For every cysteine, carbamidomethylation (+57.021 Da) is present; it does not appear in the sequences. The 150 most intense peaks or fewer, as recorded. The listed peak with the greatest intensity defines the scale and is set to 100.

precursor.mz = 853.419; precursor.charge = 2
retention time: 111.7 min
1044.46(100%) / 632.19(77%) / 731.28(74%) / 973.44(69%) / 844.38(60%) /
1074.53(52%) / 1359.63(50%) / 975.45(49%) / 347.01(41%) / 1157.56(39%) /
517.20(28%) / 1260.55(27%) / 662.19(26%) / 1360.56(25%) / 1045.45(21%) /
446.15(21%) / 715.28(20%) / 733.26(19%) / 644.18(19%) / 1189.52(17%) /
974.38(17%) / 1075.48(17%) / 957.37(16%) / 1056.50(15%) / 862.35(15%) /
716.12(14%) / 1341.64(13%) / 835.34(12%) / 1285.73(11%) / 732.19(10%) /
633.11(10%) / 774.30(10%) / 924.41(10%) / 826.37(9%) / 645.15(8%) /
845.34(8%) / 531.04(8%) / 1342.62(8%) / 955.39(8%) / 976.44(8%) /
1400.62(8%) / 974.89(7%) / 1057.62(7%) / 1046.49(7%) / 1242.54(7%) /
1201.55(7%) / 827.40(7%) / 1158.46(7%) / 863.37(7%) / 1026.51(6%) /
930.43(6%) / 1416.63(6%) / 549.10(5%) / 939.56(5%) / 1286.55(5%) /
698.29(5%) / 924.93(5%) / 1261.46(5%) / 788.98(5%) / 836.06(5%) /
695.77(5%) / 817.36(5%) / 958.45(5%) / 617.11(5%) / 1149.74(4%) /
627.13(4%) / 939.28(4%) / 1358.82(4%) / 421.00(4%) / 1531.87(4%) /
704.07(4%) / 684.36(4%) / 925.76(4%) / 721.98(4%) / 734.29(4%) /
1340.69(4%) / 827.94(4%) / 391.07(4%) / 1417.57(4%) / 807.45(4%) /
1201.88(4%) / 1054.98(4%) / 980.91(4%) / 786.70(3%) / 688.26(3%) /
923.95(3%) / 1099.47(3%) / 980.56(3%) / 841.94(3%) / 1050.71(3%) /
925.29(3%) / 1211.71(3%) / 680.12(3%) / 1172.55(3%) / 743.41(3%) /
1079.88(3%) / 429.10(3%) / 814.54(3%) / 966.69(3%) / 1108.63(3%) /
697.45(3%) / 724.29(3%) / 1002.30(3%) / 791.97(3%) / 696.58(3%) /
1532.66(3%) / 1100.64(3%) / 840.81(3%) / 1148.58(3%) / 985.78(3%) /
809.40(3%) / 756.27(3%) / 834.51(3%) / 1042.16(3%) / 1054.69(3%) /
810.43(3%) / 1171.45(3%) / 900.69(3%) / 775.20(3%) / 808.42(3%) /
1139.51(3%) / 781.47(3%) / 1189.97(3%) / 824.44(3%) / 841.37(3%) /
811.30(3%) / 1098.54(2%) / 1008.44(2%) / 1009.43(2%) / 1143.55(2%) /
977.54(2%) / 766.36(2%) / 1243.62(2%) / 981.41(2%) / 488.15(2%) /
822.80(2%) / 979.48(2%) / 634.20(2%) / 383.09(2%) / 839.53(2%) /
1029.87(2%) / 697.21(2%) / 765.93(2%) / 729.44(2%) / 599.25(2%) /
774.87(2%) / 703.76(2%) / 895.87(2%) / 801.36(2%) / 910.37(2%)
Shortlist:
  SAFDQLAEIVDAVGDR [very high]
Modifications: none
Elemental formula: C73H116N20O27
Matched intensity: 70%
Backbone bonds with an ion: 13 of 15
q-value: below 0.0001
Measured neutral mass: 1704.823 Da
Stretches of unproven order: S1-A2, D15-R16
Assignments:
mz,ion
1044.46,y10
632.19,y6
731.28,y7
973.44,y9
1074.53,b10
1359.63,b13
975.45,b9
347.01,y3
1157.56,y11
517.20,y5
1260.55,b12
662.19,b6
1360.56,b13 iso1
1045.45,y10 iso1
446.15,y4
715.28,b7-H2O
733.26,b7
644.18,b6-H2O
1189.52,b11
974.38,y9 iso1
1075.48,b10 iso1
957.37,b9-H2O
1056.50,b10-H2O
862.35,b8
1341.64,b13-H2O
1285.73,y12
732.19,y7 iso1
633.11,y6 iso1
774.30,y14²⁺
826.37,y8-H2O
531.04,b5-H2O
955.39,y9-H2O
976.44,b9 iso1
1400.62,y13
1057.62,b10-H2O iso1
1242.54,b12-H2O
1158.46,y11 iso1
863.37,b8 iso1
1416.63,b14
549.10,b5
1286.55,y12 iso1
1261.46,b12 iso1
734.29,b7 iso1
1417.57,b14 iso1
1172.55,b11-NH3
429.10,y4-NH3
1171.45,b11-H2O
1139.51,y11-H2O

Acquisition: This one is from Rhizobium cf. leguminosarum. Protease: trypsin. The peptide ions were fragmented by CID; the mass spectrometer was LTQ Orbitrap Elite. Low-resolution MS/MS; allow 0.5 m/z on fragment masses.